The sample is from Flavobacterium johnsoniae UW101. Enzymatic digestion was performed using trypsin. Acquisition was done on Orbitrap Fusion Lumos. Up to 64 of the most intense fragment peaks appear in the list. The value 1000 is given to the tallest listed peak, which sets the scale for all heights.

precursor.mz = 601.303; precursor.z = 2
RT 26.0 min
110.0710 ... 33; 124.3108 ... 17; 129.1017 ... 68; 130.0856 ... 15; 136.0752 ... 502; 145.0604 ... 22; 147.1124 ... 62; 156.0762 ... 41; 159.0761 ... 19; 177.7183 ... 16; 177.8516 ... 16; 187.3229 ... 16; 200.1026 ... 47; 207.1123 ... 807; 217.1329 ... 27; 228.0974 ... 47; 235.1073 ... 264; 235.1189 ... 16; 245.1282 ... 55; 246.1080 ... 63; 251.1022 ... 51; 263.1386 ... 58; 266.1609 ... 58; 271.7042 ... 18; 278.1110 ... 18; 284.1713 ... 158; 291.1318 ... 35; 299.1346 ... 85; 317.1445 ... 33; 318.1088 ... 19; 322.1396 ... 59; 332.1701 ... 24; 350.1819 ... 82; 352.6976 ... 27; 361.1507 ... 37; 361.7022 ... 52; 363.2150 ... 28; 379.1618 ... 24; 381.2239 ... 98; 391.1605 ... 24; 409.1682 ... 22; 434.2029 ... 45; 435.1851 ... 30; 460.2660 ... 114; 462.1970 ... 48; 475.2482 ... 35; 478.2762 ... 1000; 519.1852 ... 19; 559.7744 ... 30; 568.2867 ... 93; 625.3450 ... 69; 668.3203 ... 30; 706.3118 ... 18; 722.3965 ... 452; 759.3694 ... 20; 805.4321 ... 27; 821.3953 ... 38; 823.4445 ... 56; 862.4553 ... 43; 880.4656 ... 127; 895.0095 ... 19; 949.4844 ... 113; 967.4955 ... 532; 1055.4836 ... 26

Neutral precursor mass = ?
1200.591 Da, calculated as (m/z − 1.00728) × 2.

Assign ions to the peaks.
y1 at 147.1124 | y2 at 284.1713 | y3 at 381.2239 | y4 at 478.2762 | y5 at 625.3450 | y6 at 722.3965 | y6++ at 361.7022 | y7 at 823.4445 | y8 at 880.4656 | y9 at 967.4955 | b2 at 235.1073 | b3 at 322.1396 | b4 at 379.1618 | b10 at 1055.4836 | y1-H2O at 129.1017 | y1-NH3 at 130.0856 | y2-H2O at 266.1609 | y3-H2O at 363.2150 | y4-H2O at 460.2660 | y7-H2O at 805.4321 | y8-H2O at 862.4553 | y9-H2O at 949.4844 | y9-H2O++ at 475.2482 | b4-H2O at 361.1507 | b5-H2O at 462.1970 | b7-H2O at 706.3118 | a2 at 207.1123 | internal SG at 145.0604 | internal GT at 159.0761 | internal PF-CO at 217.1329 | internal SGT-H2O at 228.0974 | internal PH at 235.1189 | internal PF at 245.1282 | internal SGT at 246.1080 | internal YS at 251.1022 | internal PPH at 332.1701 | internal YSGT at 409.1682 | immonium H at 110.0710 | immonium Y at 136.0752

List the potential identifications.
AYSGTPFPPHK
Reliability: firm
Other possibilities: none found